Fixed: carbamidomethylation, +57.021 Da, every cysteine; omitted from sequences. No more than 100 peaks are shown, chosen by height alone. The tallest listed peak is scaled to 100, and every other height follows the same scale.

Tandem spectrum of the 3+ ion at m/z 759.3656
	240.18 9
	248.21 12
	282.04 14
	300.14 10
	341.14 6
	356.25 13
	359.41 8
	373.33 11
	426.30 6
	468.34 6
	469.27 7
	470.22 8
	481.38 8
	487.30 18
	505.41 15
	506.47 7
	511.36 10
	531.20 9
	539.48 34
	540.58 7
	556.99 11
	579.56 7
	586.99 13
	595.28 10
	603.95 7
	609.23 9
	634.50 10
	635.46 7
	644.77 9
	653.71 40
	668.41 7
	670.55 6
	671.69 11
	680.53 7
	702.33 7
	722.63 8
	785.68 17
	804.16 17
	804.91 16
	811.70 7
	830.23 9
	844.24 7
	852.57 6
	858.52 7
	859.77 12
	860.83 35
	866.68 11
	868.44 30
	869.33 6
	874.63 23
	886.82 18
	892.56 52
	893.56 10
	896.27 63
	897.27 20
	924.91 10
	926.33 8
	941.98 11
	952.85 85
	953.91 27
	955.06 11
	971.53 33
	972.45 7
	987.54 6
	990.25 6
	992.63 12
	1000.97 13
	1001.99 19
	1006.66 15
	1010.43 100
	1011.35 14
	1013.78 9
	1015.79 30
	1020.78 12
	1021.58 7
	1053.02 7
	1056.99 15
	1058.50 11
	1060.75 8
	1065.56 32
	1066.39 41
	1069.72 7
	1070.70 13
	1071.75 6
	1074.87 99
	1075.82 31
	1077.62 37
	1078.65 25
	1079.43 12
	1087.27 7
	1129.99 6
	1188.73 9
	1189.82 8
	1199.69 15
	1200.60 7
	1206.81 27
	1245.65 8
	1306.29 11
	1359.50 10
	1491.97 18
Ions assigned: y2 (248.21) | y4 (505.41) | y5 (634.50) | y7 (892.56) | y8 (1020.78) | y9 (1077.62) | y10 (1206.81) | y10++ (603.95) | y11++ (653.71) | y13 (1491.97) | y14++ (804.16) | y15++ (860.83) | y16++ (896.27) | y17++ (952.85) | y18++ (1010.43) | y19++ (1074.87) | b3 (373.33) | b6 (670.55) | b7 (785.68) | b9 (971.53) | b10 (1070.70) | b11 (1199.69) | b16++ (886.82) | b19++ (1065.56) | y3-H2O (359.41) | y7-H2O (874.63) | y9-NH3 (1060.75) | b3-NH3 (356.25) | b4-H2O (468.34) | b5-H2O or y9++ (539.48) | y4 M+1 (506.47) | y7 M+1 (893.56) | b9 M+1 (972.45) | b10 M+1 (1071.75) | y9 M+1 (1078.65) | b11 M+1 (1200.60)
Interpretation: KEDIAIN[+0.9840]GEVEGKEEEQETK, 0.95
PTMs: deamidation on N7 | Matched intensity: 56% | From protein: Neurofilament medium polypeptide (NEFM, O77788) | Residues: 808-827 | Organism: Bos taurus | Measured neutral mass: 2275.075 Da | Residues the ladder does not order: G8-E9, Q17-E18

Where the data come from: Species: Bos taurus. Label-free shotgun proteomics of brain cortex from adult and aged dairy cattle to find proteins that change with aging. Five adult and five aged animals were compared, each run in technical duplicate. Recorded for this sample: material: brain cortex; health: healthy; treatment: adult (7-12 years). Cleavage enzyme: trypsin. Acquisition details: instrument LTQ Orbitrap, fragmentation CID. The fragment scans are low resolution (about ±0.5 m/z).